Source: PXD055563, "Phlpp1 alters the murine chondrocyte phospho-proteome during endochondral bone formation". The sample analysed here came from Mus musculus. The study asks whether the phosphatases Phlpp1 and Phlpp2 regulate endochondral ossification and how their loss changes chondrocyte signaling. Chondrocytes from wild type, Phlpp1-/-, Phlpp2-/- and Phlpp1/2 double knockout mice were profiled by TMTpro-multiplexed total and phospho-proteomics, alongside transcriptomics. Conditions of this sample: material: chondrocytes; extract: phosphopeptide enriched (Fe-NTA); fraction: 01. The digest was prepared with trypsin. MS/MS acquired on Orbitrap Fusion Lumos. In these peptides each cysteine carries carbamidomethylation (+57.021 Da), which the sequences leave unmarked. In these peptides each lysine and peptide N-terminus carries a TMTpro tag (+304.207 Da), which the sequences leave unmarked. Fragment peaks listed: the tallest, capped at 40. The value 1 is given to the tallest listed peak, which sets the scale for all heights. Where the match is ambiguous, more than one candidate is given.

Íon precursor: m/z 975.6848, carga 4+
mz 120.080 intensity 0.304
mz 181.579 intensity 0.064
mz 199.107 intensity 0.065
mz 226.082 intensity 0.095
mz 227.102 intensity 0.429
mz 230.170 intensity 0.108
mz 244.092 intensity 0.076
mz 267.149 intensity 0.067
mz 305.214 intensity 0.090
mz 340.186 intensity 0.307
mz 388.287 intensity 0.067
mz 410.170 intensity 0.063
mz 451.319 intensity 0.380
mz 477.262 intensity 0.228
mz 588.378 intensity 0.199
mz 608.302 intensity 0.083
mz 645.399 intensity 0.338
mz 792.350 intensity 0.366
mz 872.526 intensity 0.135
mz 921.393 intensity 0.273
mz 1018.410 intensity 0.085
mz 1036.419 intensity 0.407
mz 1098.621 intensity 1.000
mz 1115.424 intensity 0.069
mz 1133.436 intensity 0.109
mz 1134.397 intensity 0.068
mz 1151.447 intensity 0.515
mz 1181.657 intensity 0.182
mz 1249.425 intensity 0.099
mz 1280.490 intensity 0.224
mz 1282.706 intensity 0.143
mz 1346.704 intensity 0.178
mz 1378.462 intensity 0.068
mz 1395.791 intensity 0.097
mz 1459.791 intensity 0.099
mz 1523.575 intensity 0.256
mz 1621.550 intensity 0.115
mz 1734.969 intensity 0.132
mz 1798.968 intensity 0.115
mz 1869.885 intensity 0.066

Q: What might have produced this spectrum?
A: GDMS[Phospho]DEDDENEFFDAPEIITM[Oxidation]PENLGHK
Chance of being right: 0.99

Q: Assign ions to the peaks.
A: y(1) = 451.319 | y(2) = 588.378 | y(3) = 645.399 | y(5) = 872.526 | y(7) = 1098.621 | y(9) = 1346.704 | y(10) = 1459.791 | y(13) = 1798.968 | b(2) = 477.262 | b(3) = 608.302 | b(7) = 1134.397 | b(8) = 1249.425 | b(9) = 1378.462 | b(11) = 1621.550 | y(8)-CH4SO = 1181.657 | y(9)-CH4SO = 1282.706 | y(10)-CH4SO = 1395.791 | y(13)-CH4SO = 1734.969 | b(5)-H3PO4 = 792.350 | b(6)-H3PO4 = 921.393 | b(7)-H3PO4 = 1036.419 | b(8)-H3PO4 = 1151.447 | b(9)-H3PO4 = 1280.490 | b(11)-H3PO4 = 1523.575 | internal-PE-CO = 199.107 | internal-EN-H2O = 226.082 | internal-PE = 227.102 | internal-EN = 244.092 | internal-PEI = 340.186 | internal-FFD = 410.170 | immonium F = 120.080 | tag ion = 305.214

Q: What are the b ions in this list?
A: b2, b3, b7, b8, b9 and b11.

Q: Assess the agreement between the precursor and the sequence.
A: The theoretical value, m/z 975.6845, yields a relative error of +0.3 ppm.

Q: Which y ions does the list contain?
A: y1, y2, y3, y5, y7, y9, y10 and y13.

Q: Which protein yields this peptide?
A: Oxysterol-binding protein 1 (Osbp, Q3B7Z2), residues 346 to 373.